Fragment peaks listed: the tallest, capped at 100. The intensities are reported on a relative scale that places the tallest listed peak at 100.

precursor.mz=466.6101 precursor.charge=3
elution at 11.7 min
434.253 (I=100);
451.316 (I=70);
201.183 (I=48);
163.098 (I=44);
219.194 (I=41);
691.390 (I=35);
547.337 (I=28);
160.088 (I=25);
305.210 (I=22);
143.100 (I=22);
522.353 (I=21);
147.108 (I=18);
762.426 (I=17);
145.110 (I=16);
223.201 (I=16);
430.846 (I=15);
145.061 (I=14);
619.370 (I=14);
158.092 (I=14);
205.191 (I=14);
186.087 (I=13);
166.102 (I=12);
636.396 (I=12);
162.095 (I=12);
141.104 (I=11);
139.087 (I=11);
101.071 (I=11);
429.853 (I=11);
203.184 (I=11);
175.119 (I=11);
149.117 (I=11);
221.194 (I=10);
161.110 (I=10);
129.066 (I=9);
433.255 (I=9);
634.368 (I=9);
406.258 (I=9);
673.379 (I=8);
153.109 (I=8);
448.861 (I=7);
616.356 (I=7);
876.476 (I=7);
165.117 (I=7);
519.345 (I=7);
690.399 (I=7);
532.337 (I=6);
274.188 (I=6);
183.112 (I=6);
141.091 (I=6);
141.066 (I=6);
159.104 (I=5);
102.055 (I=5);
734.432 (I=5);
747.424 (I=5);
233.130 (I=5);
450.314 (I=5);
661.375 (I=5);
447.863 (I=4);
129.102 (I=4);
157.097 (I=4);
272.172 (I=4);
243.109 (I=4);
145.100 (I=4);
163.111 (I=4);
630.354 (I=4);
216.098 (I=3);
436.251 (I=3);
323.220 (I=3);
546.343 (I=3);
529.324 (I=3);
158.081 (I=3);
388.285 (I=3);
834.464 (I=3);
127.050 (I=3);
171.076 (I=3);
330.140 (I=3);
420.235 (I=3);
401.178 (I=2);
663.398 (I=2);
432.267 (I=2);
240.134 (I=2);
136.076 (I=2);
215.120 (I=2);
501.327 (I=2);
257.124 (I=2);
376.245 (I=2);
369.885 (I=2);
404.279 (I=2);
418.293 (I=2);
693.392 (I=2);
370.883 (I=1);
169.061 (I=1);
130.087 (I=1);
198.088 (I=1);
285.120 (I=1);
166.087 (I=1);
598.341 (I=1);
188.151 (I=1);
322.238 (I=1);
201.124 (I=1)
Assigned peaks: 451.316 -> y1 +K(itraq8); 522.353 -> y2 +A; 636.396 -> y3 +N; 434.253 -> b1 +(itraq8)-E; 547.337 -> b2 +I; 634.368 -> b3 +S; 691.390 -> b4 +G; 762.426 -> b5 +A; 876.476 -> b6 +N; 619.370 -> y3-17; 747.424 -> y5-17; 834.464 -> y6-17; 529.324 -> b2-18; 616.356 -> b3-18; 673.379 -> b4-18; 406.258 -> a1; 519.345 -> a2; 663.398 -> a4; 734.432 -> a5; 198.088 -> internal SGA-18; 216.098 -> internal SGA; 243.109 -> internal GAN; 257.124 -> internal ANA; 330.140 -> internal SGAN; 102.055 -> immonium E; 305.210 -> whole tag
Leading candidate: (itraq8)-EISGANAK(itraq8)
P(correct): 0.99
PTMs: an iTRAQ 8-plex tag on the N-terminus and an iTRAQ 8-plex tag on K8
Molecular formula: C46[13C]14H104N16[15N]2O19
Theoretical neutral mass: 1396.8136 Da
Error: -3.6 ppm
Matched intensity: 40%
Protein match: Barrier to autointegration nuclear assembly factor 1 (A0A3Q1F731)
Residues: 66-73
Organism: Acanthochromis polyacanthus

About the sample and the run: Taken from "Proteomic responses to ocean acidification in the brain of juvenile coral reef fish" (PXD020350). This sample is of Acanthochromis polyacanthus origin. Sample conditions: material: whole brain; time: juvenile, 5 weeks old; extract: protein, tryptic peptides, SCX fractionated; mixed channels: control and elevated CO2 (short-term, long-term, inter-generational) for sensitive and tolerant parental phenotypes. For digestion, trypsin was used. MS instrument: Q Exactive HF.